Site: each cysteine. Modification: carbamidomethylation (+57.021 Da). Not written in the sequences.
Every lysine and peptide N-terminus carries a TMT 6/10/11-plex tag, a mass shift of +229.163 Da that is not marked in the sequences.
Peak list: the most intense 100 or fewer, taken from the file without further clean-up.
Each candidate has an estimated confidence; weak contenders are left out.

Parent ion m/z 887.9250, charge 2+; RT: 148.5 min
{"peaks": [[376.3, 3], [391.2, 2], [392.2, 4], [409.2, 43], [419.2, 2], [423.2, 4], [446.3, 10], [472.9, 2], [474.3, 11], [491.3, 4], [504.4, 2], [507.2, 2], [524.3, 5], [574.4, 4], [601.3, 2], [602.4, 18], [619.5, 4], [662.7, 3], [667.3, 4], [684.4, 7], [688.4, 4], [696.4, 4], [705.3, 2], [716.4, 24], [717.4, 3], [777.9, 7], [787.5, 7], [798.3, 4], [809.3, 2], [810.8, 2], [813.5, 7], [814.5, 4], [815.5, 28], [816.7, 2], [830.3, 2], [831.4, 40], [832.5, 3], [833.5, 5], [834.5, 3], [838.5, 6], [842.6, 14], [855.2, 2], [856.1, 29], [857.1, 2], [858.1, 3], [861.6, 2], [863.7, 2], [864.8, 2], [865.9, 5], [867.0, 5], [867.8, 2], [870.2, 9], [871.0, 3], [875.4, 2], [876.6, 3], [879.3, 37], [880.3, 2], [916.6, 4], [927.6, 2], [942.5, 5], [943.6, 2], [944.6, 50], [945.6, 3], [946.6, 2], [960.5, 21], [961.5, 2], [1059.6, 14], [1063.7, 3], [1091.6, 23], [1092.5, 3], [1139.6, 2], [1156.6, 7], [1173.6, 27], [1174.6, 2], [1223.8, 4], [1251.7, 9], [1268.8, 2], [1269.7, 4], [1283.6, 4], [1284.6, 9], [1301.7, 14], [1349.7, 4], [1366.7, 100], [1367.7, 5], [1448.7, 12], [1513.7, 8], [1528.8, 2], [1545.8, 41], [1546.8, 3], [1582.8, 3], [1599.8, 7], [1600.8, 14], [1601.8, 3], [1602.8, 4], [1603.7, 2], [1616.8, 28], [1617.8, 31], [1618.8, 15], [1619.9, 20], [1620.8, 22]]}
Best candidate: PFQNVEFCDFSR (confidence 99%)
Mods: only the fixed ones; Calculated mass: 1773.8347 Da; Matched intensity: 64%; Cleavages seen: 11 of 11; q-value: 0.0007; Species: Homo sapiens; Order not fixed by the main ion series: none
Fragment annotation: 391.2 -> y3-H2O | 392.2 -> y3-NH3 | 409.2 -> y3 | 446.3 -> a2 | 474.3 -> b2 | 524.3 -> y4 | 574.4 -> a3 | 602.4 -> b3 | 667.3 -> y5-NH3 | 684.4 -> y5 | 688.4 -> a4 | 716.4 -> b4 | 717.4 -> b4 isotope | 787.5 -> a5 | 813.5 -> y6-H2O | 815.5 -> b5 | 816.7 -> b5 isotope | 831.4 -> y6 | 832.5 -> y6 isotope | 879.3 -> parent-H2O++ | 916.6 -> a6 | 927.6 -> b6-NH3 | 942.5 -> y7-H2O | 943.6 -> y7-H2O isotope | 944.6 -> b6 | 945.6 -> b6 isotope | 960.5 -> y7 | 961.5 -> y7 isotope | 1059.6 -> y8 | 1063.7 -> a7 | 1091.6 -> b7 | 1092.5 -> b7 isotope | 1156.6 -> y9-NH3 | 1173.6 -> y9 | 1174.6 -> y9 isotope | 1251.7 -> b8 | 1283.6 -> y10-H2O | 1284.6 -> y10-NH3 | 1301.7 -> y10 | 1349.7 -> b9-NH3 | 1366.7 -> b9 | 1367.7 -> b9 isotope | 1448.7 -> y11 | 1513.7 -> b10 | 1582.8 -> b11-H2O | 1600.8 -> b11 | 1601.8 -> b11 isotope

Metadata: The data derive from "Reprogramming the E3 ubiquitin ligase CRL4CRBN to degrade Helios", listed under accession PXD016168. Sample organism: Homo sapiens. Conditions of this sample: run type: fraction series; strain: Jurkat; material: cells; health: T-cell acute lymphoblastic leukemia cell line; time: 4 hours; tmt channels: vehicle (DMSO) x3, ALV1 1 µM, ALV2 1 µM; fraction: 13. The digestion used trypsin. Data were collected with CID fragmentation on Orbitrap Fusion Lumos. Low-resolution MS/MS; allow 0.5 m/z on fragment masses.